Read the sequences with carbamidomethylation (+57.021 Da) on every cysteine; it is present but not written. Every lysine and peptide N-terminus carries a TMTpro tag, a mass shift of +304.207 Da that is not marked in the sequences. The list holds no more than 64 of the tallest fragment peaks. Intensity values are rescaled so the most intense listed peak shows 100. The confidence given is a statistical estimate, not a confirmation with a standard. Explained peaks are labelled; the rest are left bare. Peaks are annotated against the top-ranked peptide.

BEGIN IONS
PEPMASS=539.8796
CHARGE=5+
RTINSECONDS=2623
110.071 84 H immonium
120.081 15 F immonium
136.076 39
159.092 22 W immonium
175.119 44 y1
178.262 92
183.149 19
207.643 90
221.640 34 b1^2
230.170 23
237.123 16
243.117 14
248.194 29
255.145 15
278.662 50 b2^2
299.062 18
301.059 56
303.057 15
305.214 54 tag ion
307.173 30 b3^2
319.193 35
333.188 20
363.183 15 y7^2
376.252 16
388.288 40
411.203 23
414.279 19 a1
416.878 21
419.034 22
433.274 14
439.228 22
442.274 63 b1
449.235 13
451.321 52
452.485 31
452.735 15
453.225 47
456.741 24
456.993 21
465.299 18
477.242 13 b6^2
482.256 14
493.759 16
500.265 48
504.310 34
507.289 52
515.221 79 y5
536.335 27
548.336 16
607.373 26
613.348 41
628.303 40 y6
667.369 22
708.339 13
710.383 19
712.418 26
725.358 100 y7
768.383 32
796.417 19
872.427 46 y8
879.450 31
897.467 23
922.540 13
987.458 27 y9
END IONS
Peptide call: HNGPENWHKDFPIAN(-nh3)GDR, favoured, 70%
Measured neutral mass: 2694.362 Da

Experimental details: The sample comes from Mus musculus. Conditions of this sample: material: heart. Proteolysis: trypsin. Run on Orbitrap Fusion Lumos, fragmented with HCD.